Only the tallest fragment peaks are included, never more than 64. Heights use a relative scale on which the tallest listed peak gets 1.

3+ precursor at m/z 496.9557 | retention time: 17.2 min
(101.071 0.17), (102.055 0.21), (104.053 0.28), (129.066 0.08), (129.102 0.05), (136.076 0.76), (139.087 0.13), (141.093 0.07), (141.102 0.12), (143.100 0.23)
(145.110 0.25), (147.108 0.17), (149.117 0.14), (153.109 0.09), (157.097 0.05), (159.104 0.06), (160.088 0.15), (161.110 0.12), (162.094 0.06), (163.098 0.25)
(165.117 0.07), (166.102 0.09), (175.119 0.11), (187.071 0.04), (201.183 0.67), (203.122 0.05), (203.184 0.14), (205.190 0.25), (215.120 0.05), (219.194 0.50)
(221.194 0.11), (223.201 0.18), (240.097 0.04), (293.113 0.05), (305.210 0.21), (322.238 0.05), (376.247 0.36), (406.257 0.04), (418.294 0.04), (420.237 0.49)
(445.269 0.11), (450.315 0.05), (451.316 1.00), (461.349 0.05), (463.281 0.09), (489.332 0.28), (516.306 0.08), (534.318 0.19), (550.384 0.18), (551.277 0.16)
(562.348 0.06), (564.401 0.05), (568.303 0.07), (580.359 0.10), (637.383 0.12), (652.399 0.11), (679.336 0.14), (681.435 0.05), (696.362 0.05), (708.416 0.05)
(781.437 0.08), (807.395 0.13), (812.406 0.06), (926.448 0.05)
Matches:
* (itraq8)-ALYEAGEK(itraq8) (prob. 99%)
Theoretical neutral mass: 1487.8445 Da | Bonds covered: 7 of 7
Peak assignments:
451.316  y1
136.076  immonium Y
376.247  b1
489.332  b2
102.055  immonium E
305.210  whole tag
637.383  y3
652.399  b3
580.359  y2
781.437  b4
562.348  y2-H2O
708.416  y4

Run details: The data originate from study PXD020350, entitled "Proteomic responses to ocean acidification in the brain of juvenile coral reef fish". The biological source of the sample is Acanthochromis polyacanthus. Whole brain proteins from AllPrep flow-through, acetone precipitated, urea lysis, trypsin digestion, Sep-Pak desalting, iTRAQ 8-plex labelling of pooled samples, SCX fractionation into 15 fractions, nanoLC-MS/MS on Q Exactive HF, positive mode, top-10 HCD, three technical replicates. Sample details: material: whole brain; time: juvenile, 5 weeks old; extract: protein, tryptic peptides, SCX fractionated; mixed channels: control and elevated CO2 (short-term, long-term, inter-generational) for sensitive and tolerant parental phenotypes. Protease used: trypsin. The peptides were measured on Q Exactive HF.